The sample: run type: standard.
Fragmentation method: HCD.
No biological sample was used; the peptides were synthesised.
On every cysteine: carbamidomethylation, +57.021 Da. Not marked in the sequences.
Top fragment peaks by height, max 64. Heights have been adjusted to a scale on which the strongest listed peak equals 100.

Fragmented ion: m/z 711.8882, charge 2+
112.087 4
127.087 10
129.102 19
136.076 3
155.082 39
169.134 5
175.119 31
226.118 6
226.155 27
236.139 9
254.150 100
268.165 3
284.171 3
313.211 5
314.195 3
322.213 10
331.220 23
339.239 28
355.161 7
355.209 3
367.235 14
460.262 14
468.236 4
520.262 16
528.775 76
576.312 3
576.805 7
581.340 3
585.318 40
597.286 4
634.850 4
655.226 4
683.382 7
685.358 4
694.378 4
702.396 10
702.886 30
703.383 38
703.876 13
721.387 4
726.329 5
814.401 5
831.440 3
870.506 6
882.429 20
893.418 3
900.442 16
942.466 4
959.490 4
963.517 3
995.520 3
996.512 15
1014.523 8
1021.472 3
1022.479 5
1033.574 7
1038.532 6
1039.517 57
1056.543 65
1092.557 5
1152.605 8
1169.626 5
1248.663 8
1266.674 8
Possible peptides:
1. GPVLPQELEERR 99%
Precursor error: -0.6 ppm; Explained intensity: 82%; Residues the ladder does not order: L8-E9
Matched peaks:
y1: 175.119
y2: 331.220
y3: 460.262
y5: 702.396
y6: 831.440
y7: 959.490
y8: 1056.543
y8(2+): 528.775
y9: 1169.626
y9(2+): 585.318
y10(2+): 634.850
y11(2+): 683.382
b2: 155.082
b3: 254.150
b4: 367.235
b7: 721.387
b9: 963.517
b10: 1092.557
b11: 1248.663
y2-18: 313.211
y2-17: 314.195
y5-17: 685.358
y6-17: 814.401
y7-17: 942.466
y8-18: 1038.532
y8-17: 1039.517
y8-17(2+): 520.262
y9-17: 1152.605
y9-18(2+): 576.312
y9-17(2+): 576.805
b3-18: 236.139
a2: 127.087
a3: 226.155
a4: 339.239
precursor-18(2+): 702.886
int(PQ): 226.118
int(PQE): 355.161
int(PQELE): 597.286
int(PQELEE): 726.329
R-17 immonium: 112.087
precursor-18(2+) isotope: 703.383